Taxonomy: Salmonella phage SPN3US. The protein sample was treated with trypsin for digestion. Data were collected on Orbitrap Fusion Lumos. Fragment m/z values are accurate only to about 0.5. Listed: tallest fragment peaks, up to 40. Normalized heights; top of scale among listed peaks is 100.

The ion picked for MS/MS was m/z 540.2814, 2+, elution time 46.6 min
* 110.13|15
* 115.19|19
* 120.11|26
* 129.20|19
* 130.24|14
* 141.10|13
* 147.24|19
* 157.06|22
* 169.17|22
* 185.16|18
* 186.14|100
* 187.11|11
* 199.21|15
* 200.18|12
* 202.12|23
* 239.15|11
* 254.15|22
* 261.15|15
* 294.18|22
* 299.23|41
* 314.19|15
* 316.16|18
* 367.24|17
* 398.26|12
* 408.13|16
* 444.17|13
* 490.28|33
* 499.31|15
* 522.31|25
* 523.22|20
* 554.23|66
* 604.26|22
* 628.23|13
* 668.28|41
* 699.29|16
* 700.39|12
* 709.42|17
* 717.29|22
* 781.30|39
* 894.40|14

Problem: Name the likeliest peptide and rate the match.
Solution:
#1 ANILNPYM[+15.9949]K (0.99)

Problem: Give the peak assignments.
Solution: y1 = 147.24; y2 = 294.18; y4 = 554.23; y5 = 668.28; y6 = 781.30; y7 = 894.40; b2 = 186.14; b3 = 299.23; y1-H2O = 129.20; b2-NH3 = 169.17

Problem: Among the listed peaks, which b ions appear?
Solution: b2 and b3.

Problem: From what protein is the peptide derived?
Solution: Uncharacterized protein (SPN3US_0077, G5DEH0), residues 555 to 563.

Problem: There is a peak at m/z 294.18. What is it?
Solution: The peak at m/z 294.18 is assigned to y2, which represents the last 2 residues (MK), charge 1+.

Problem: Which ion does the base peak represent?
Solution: It is b2 at m/z 186.14: the first 2 residues (AN), charge 1+.